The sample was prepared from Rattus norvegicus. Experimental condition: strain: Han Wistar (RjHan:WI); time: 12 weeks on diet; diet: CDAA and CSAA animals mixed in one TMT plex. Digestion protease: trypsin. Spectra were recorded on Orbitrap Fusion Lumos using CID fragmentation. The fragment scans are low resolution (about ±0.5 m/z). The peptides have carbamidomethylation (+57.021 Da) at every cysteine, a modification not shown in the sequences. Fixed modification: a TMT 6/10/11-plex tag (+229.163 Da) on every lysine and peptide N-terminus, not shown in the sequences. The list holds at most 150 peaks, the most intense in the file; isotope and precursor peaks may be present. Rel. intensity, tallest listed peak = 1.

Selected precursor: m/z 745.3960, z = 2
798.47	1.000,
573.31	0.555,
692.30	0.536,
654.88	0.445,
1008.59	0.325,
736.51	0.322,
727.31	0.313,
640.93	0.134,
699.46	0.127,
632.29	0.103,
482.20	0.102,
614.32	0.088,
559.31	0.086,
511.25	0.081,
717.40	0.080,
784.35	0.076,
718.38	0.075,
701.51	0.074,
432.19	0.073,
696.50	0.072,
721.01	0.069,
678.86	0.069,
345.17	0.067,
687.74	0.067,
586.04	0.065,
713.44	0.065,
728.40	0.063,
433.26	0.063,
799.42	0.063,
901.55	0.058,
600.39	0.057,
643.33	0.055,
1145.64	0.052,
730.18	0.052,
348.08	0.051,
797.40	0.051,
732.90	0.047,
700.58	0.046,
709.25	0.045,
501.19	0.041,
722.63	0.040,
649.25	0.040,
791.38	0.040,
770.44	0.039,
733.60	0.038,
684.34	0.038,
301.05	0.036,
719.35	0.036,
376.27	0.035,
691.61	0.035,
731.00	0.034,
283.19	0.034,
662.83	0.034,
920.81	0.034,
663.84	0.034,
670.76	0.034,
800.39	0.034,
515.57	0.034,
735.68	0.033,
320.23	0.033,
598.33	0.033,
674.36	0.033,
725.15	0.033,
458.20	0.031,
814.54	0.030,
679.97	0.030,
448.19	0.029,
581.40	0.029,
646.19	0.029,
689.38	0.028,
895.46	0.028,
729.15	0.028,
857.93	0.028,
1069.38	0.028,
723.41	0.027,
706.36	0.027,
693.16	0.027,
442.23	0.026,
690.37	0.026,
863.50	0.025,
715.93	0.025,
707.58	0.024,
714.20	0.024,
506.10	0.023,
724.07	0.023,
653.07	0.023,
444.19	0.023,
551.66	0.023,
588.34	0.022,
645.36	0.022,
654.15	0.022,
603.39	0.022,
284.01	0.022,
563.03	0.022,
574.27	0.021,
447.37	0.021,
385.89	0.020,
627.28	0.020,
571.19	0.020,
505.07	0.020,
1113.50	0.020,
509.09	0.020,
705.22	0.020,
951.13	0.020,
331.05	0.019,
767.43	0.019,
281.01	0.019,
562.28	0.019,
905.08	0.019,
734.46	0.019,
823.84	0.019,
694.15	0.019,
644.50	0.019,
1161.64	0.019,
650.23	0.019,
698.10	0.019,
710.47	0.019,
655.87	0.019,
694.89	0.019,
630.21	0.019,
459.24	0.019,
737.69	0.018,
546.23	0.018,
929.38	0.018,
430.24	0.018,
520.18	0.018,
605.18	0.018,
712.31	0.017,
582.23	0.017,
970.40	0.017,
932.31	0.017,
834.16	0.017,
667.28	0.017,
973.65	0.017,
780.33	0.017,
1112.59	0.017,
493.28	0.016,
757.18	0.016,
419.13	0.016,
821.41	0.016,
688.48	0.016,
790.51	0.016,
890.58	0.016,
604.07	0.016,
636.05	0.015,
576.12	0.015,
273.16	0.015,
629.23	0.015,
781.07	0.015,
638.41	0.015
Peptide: DSGPLVPLHYY [almost certain]
Modifications: only the fixed ones | Molecular formula: C68[13C]4H105N14[15N]O19 | Mass error: -2.8 ppm | Matched intensity: 44% | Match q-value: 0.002 | Order not shown by the fragments: D1-S2, G3-L5, H9-Y10
Peak annotations:
798.47	b6
573.31	y10²⁺ or b9²⁺
692.30	y5
654.88	b10²⁺
1008.59	b8
736.51	precursor-H2O²⁺
699.46	b5
482.20	y3
432.19	b2
799.42	b6+i
700.58	b5+i
791.38	y6
895.46	b7
693.16	y5+i